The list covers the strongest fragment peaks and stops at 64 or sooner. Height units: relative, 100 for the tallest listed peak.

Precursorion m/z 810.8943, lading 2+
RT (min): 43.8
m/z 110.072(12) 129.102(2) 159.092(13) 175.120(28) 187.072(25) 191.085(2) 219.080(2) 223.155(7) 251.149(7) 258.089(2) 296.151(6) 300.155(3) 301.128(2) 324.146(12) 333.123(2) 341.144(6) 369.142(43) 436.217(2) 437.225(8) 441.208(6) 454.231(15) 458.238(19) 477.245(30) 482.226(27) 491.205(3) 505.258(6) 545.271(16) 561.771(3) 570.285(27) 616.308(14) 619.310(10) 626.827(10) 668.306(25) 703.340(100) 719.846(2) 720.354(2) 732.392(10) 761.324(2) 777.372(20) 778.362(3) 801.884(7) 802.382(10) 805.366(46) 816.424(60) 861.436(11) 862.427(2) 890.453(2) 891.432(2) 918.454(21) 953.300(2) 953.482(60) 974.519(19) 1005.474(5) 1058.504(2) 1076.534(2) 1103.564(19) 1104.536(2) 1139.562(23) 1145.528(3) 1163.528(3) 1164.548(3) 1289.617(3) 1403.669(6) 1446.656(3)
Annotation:
  110.072 H immonium
  159.092 W immonium
  175.120 y1
  187.072 int(GE)
  223.155 int(HI-CO)
  251.149 int(HI)
  296.151 int(WH-CO)
  300.155 int(GEI)
  324.146 int(WH)
  341.144 a4
  369.142 b4
  441.208 y4-NH3
  454.231 a5
  458.238 y4
  477.245 y9²⁺
  482.226 b5
  545.271 y5
  561.771 y10-NH3²⁺
  570.285 y10²⁺
  616.308 y6
  626.827 y11²⁺
  668.306 b6
  703.340 y7
  777.372 a7
  801.884 parent-H2O²⁺
  802.382 parent-NH3²⁺
  805.366 b7
  816.424 y8
  890.453 a8
  918.454 b8
  953.482 y9
  1005.474 b9
  1058.504 b10-H2O
  1139.562 y10
Likeliest peptide: [Gln->pyro-Glu]-QAGEIWHISASPADR
Confidence in the match: 99%
Backbone bonds with an ion: 9 of 14 | From protein: EARP and GARP complex-interacting protein 1 (EIPR1, Q53HC9)

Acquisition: Sample organism: Homo sapiens. Precursors were fragmented using HCD.